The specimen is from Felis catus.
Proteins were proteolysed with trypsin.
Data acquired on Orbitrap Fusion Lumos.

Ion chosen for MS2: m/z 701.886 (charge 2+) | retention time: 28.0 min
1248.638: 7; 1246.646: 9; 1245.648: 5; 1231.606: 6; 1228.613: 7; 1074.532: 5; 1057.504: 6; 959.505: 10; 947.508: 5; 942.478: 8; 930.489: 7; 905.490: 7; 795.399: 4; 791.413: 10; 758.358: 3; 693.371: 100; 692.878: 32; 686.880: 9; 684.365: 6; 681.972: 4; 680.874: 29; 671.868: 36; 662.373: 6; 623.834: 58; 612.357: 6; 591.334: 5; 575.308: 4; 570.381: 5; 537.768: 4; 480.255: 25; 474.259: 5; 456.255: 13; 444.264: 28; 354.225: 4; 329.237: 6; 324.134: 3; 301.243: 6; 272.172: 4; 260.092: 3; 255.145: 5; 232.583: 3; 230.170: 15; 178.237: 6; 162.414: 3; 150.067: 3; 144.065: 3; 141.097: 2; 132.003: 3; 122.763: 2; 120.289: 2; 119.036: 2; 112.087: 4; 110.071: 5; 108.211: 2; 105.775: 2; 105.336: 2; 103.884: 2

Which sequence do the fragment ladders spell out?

Converting the precursor at m/z 701.886 (2+) to neutral mass gives 1401.757 Da.

In the y series, reading runs from the C-terminus and begins at water plus a proton (19.018):
y2 272.172: +253.154 = a gap (could be P + R, in either order)
y4 456.255: +184.083 = a gap (could be P + S, in either order)
y5 612.357: +156.102 = R
y(n) 959.505: +347.148 = a gap (residues unknown)
y(n) 1074.532: +115.027 = D
Remainder from the last y ion to MH+: 328.23 = V with the terminal +229.16

b series from the N-terminal end, starting value H+ (1.007):
b1 329.237: +328.230 = V with the terminal +229.16
b2 444.264: +115.027 = D
b3 591.334: +147.070 = F
b4 662.373: +71.039 = A
b5 791.413: +129.040 = E
b6 947.508: +156.095 = R

These singly charged ions give only part of the sequence: (tmt)-VDFAER[gap 184.083][gap 253.154].

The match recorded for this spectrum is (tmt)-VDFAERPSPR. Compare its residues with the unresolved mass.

PS weighs 184.085, for the gap of 184.083.
PR weighs 253.154, for the gap of 253.154.
Its calculated mass is 1401.757 Da, and the precursor gives 1401.757.

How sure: almost certain, 99%
Fragment matches: precursor-NH3++ at 693.37, precursor-H2O++ at 692.88, b2 at 444.26, y8++ at 480.26, cleaved tag at 230.17, y4 at 456.26, y8 at 959.51, b5 at 791.41, y8-NH3 at 942.48, b6-NH3 at 930.49, b1 at 329.24, a1 at 301.24, b4 at 662.37, y9-NH3 at 1057.50, y5 at 612.36, b6 at 947.51, y9 at 1074.53, y2-NH3 at 255.15, b3 at 591.33, b6++ at 474.26, y9++ at 537.77, y2 at 272.17, immonium R-NH3 at 112.09